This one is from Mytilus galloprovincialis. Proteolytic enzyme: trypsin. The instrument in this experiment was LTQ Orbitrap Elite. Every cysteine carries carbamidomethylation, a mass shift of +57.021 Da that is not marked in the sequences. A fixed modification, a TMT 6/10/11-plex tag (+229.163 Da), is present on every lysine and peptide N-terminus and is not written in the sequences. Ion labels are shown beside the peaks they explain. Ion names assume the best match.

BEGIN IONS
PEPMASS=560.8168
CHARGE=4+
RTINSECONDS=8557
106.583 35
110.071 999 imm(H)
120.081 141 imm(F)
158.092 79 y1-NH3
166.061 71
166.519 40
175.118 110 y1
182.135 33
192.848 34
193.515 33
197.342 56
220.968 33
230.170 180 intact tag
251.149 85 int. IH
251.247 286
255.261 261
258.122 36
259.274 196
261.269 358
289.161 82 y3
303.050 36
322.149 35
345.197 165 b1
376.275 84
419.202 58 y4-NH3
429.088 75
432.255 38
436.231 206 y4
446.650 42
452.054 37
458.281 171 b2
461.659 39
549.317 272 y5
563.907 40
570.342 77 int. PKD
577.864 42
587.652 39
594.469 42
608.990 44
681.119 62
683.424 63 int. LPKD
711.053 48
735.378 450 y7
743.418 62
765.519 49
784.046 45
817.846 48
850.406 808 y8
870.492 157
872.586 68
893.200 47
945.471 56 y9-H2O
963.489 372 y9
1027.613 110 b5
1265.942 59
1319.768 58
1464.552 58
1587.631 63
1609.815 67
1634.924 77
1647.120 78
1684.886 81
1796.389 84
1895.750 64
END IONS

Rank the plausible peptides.
  DLPKDIHLDGELFGGR (0.99)